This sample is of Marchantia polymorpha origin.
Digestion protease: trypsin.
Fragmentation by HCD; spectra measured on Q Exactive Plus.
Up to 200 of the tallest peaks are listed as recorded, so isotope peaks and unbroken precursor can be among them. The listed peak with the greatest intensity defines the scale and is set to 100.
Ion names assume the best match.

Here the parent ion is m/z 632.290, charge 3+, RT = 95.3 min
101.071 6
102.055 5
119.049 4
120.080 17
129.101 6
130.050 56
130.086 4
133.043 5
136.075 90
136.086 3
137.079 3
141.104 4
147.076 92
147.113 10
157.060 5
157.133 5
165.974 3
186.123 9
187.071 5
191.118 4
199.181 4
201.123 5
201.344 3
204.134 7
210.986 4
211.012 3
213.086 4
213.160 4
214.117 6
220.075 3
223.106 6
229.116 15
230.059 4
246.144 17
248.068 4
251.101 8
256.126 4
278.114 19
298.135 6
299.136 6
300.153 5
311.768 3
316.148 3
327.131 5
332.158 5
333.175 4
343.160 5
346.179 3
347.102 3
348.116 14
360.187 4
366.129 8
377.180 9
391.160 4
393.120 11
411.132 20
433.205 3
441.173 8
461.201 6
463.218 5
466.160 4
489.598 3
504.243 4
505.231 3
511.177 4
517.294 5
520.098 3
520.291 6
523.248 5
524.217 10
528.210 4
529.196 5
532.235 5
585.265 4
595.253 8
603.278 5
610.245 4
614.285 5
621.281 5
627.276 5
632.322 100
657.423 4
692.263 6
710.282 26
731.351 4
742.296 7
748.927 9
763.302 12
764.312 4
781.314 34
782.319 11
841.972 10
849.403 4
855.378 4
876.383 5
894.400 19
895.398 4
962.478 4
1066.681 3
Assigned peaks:
y1: 147.076
imm(Y): 136.075
y1-NH3: 130.050
b7: 781.314
b6: 710.282
b3: 411.132
internal-YN: 278.114
b8: 894.400
y2: 246.144
y2-NH3: 229.116
internal-DSY-H2O: 348.116
b7-H2O: 763.302
b3-H2O: 393.120
b7 M+1: 782.319
b4: 524.217
internal-YNV: 377.180
internal-NV-CO: 186.123
internal-YYN: 441.173
b5: 595.253
internal-DSY: 366.129
internal-SY: 251.101
internal-NV: 214.117
imm(Q): 101.071
internal-YY-CO: 299.136
internal-SY-CO: 223.106
b6-H2O: 692.263
internal-LAD: 300.153
internal-AD: 187.071
internal-YLAD: 463.218
internal-YY: 327.131
y4: 523.248
b8-H2O: 876.383
y3-NH3: 343.160
a1: 133.043
b2: 248.068
internal-SYYN: 528.210
y3: 360.187
b8 M+1: 895.398
b2-H2O: 230.059
internal-IDS: 316.148
imm(Y) M+1: 137.079
a2: 220.075
Best match: C[+57.0215]SYLADAIIDSYYNVQ
Estimated probability: 99%
Alternatives: none
Molecular formula: C84H123N19O29S
Calculated monoisotopic mass: 1893.8455 Da
Bonds covered: 11 of 15